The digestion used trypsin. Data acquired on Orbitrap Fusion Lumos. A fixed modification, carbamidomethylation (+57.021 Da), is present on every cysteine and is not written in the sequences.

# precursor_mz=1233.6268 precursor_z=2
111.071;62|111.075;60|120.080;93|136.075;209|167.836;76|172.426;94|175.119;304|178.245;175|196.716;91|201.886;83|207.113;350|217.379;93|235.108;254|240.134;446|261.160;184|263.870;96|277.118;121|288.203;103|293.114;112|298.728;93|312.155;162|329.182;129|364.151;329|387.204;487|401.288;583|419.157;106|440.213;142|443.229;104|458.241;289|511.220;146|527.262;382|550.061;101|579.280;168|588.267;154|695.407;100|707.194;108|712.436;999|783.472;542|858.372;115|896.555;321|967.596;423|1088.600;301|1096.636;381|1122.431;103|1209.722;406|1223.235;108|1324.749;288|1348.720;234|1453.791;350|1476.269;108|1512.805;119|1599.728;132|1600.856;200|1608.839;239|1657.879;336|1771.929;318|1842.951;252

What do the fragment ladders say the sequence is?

The precursor appears at m/z 1233.6268 with charge 2+; its neutral mass is 2465.239 Da.

Here is the y series, read from the C-terminus and starting from water plus a proton (19.018):
y1 175.119: +156.101 = R
y2 288.203: +113.084 = L/I
y3 401.288: +113.085 = L/I
y? 712.436: +311.148 = a gap (residues unknown)
y? 783.472: +71.036 = A
y? 896.555: +113.083 = L/I
y? 967.596: +71.041 = A
y? 1096.636: +129.040 = E
y? 1209.722: +113.086 = L/I
y? 1324.749: +115.027 = D
y? 1453.791: +129.042 = E
y? 1600.856: +147.065 = F
y? 1657.879: +57.023 = G
y? 1771.929: +114.050 = N
y? 1842.951: +71.022 = A
Delta (MH+ - last y): 623.30 = a gap (residues unknown)

b series, N-terminal residue first, counted from a proton (1.007):
b2 235.108: +234.101 = possibly A + Y, or F + S, or H + P
b3 364.151: +129.043 = E
b4 511.220: +147.069 = F

Between the cleavages of b 511.220 and y 1842.951, by the precursor mass: 113.08 = L/I

Putting the steps together: (234.101 Da)EFLANGFEDLEALA(311.148 Da)LLR. This is not a full sequence. Each L may be isoleucine.

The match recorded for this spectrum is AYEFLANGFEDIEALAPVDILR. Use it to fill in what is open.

AY weighs 234.100, for the gap of 234.101.
PVD weighs 311.148, for the gap of 311.148.
Whole peptide: calculated 2465.248 Da, measured 2465.239.

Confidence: 0.99
Ions assigned: y1 at 175.119, y2 at 288.203, y3 at 401.288, y6 at 712.436, y7 at 783.472, y8 at 896.555, y9 at 967.596, y10 at 1096.636, y11 at 1209.722, y12 at 1324.749, y13 at 1453.791, y14 at 1600.856, y15 at 1657.879, y16 at 1771.929, y17 at 1842.951, b2 at 235.108, b3 at 364.151, b4 at 511.220, y6-NH3 at 695.407, a2 at 207.113, internal FL at 261.160, internal EF at 277.118, internal YE at 293.114, internal PVD at 312.155, F immonium at 120.080, Y immonium at 136.075